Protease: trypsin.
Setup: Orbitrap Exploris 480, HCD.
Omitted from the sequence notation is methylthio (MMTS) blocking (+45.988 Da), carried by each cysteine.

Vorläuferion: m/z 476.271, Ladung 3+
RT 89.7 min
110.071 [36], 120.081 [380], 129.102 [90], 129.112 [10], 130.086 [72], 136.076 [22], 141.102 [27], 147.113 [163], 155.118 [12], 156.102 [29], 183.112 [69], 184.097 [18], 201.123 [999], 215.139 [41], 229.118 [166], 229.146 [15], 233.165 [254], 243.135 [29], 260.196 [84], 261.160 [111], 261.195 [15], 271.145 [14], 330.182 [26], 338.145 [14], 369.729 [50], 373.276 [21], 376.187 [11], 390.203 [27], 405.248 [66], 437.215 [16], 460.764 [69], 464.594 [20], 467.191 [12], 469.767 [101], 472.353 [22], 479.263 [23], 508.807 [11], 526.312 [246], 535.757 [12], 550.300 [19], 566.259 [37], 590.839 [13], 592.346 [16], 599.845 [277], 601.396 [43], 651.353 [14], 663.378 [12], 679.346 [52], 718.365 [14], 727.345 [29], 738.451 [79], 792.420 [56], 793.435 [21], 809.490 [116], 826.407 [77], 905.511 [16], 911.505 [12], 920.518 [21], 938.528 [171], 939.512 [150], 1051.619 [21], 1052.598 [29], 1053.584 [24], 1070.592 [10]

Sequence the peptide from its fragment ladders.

Converting the precursor at m/z 476.271 (3+) to neutral mass gives 1425.791 Da.

y ions read from the C-terminal end; the starting point is water plus a proton (19.018):
y1 147.113: +128.095 = K
y2 260.196: +113.083 = L/I
y3 373.276: +113.080 = L/I
y4 472.353: +99.077 = V
y5 601.396: +129.043 = E
y6 738.451: +137.055 = H
y7 809.490: +71.039 = A
y8 938.528: +129.038 = E
y9 1051.619: +113.091 = L/I
The last y ion falls 375.18 short of MH+, which corresponds to a gap (residues unknown)

Reading the b ions from the N-terminus, with a proton (1.007) as the start:
b2 229.118: +228.111 = possibly D + L/I, or E + V, or M + P (order not shown)
b3 376.187: +147.069 = F
b(n) 826.407: +450.220 = a gap (residues unknown)

Result: [228.111]FLEAHEVLLK, incomplete where a mass is shown. L = Leu or Ile.

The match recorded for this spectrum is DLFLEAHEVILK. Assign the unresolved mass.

- DL: calculated 228.111, observed 228.111
Peptide mass: 1425.787 Da (calculated).

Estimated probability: 99%
Peak assignments:
- 110.071: imm. H
- 120.081: imm. F
- 129.102: y1-H2O
- 130.086: y1-NH3
- 147.113: y1
- 201.123: a2
- 215.139: internal LE-CO
- 229.118: b2
- 233.165: internal LF-CO
- 243.135: internal LE
- 260.196: y2
- 261.160: internal LF
- 338.145: internal EAH
- 369.729: y6(2+)
- 373.276: y3
- 376.187: b3
- 390.203: internal FLE
- 405.248: y7(2+)
- 437.215: internal AHEV
- 460.764: y8-H2O(2+)
- 467.191: internal EAHE
- 469.767: y8(2+)
- 472.353: y4
- 479.263: internal HEVI
- 526.312: y9(2+)
- 590.839: y10-H2O(2+)
- 599.845: y10(2+)
- 601.396: y5
- 738.451: y6
- 809.490: y7
- 826.407: b7
- 920.518: y8-H2O
- 938.528: y8
- 1051.619: y9